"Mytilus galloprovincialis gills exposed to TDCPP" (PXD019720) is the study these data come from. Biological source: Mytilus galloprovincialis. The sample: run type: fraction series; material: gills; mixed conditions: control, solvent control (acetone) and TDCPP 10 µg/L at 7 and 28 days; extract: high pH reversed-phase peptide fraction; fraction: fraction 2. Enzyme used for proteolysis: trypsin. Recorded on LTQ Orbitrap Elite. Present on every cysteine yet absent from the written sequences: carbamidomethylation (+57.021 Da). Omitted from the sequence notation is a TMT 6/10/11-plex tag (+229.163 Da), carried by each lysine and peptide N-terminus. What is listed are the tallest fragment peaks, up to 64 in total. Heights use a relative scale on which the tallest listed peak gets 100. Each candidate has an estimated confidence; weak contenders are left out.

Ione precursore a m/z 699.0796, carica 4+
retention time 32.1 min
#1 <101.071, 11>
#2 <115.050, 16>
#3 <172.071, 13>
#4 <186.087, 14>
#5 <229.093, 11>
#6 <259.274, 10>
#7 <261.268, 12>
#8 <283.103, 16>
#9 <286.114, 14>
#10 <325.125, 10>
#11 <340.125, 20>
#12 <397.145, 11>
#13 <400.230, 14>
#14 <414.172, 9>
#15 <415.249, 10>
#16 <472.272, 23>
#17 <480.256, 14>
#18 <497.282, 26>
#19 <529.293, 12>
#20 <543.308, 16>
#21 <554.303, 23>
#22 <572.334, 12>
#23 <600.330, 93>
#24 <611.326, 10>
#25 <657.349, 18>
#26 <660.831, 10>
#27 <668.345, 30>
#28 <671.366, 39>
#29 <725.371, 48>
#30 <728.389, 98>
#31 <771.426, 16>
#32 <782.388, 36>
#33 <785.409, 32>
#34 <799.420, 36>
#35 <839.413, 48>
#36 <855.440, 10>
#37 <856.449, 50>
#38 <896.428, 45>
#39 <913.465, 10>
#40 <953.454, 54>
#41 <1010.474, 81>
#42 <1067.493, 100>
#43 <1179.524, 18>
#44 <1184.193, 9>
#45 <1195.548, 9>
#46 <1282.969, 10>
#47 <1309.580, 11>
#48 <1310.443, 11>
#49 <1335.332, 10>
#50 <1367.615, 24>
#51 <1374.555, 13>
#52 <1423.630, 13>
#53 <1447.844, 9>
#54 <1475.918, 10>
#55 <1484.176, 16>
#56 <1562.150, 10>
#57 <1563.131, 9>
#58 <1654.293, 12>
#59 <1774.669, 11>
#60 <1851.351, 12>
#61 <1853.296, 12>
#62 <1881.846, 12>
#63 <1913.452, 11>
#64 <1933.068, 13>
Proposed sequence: GQGAGAGAGTGGGGGQGGGGQGGGGGGGGGGPPQR, probability 0.99
Chemical formula: C105[13C]4H174N43[15N]O43 | Error: +0.3 ppm | Bonds covered: 23 of 34 | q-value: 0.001 | Source protein: 40S ribosomal protein S26 (MGAL_10B021156, A0A8B6EK07) | Position in protein: 112-146 | Measured neutral mass: 2792.289 Da
Peak assignments:
mz,ion
101.071,immonium Q
115.050,GG internal
172.071,GGG internal
186.087,QG internal
229.093,GGGG internal
400.230,y3
415.249,b2
472.272,b3
480.256,y4-NH3
497.282,y4
543.308,b4
554.303,y5
572.334,a5
600.330,b5
611.326,y6
668.345,y7
671.366,b6
725.371,y8
728.389,b7
771.426,a8
782.388,y9
799.420,b8
839.413,y10
856.449,b9
896.428,y11
953.454,y12
1010.474,y13
1067.493,y14
1195.548,y15
1309.580,y17
1423.630,y19